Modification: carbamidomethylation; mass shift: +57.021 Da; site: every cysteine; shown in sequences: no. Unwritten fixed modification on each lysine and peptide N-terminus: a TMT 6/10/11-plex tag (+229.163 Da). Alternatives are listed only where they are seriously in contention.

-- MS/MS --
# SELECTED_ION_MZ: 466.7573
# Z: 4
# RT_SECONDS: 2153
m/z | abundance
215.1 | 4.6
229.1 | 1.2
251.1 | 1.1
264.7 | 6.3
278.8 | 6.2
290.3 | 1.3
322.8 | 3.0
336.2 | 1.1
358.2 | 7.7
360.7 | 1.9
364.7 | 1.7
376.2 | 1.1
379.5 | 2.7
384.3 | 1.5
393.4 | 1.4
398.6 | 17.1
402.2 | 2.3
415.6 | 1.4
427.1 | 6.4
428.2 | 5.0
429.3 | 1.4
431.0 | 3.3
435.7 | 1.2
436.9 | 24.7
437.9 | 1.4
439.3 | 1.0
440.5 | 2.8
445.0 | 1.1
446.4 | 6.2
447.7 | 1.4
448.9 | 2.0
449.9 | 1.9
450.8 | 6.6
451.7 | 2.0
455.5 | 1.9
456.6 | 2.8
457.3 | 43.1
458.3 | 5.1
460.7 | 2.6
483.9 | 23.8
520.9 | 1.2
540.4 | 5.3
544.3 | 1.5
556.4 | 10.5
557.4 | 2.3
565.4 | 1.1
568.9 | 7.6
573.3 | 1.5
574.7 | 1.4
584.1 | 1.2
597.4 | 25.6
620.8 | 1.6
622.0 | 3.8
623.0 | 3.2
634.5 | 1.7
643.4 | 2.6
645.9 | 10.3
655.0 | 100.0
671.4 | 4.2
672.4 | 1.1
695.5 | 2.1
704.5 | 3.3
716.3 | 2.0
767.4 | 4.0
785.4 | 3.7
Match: QVVDGGIIHHISGM[+15.9949]R - confident
Modified residues: oxidation on M14
Bonds covered: 8 of 14
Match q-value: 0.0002
Source protein: Microtubule-actin cross-linking factor 1, isoforms 1/2/3/4/5 (MACF1, Q9UPN3)
Order taken from the database: I8-H9, H10-R15
Peaks accounted for: 358.2 b1, 398.6 y11+++, 436.9 y12+++, 457.3 b2, 458.3 b2 13C, 483.9 y8++, 540.4 y9++, 556.4 b3, 557.4 b3 13C, 568.9 y10++, 597.4 y11++, 645.9 y12-H2O++, 655.0 y12++, 671.4 b4, 672.4 b4 13C, 704.5 y13++, 716.3 y6, 767.4 b6-H2O, 785.4 b6

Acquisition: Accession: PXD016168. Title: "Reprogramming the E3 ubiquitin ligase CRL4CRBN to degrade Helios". The sample was obtained from Homo sapiens. Sample conditions: run type: fraction series; strain: Jurkat; material: cells; health: T-cell acute lymphoblastic leukemia cell line; time: 4 hours; tmt channels: vehicle (DMSO) x3, ALV1 1 µM, ALV2 1 µM; fraction: 4. The peptides result from digestion with trypsin. MS/MS on Orbitrap Fusion Lumos, fragmentation by CID. Fragments were measured at unit resolution, so match them within 0.5 m/z.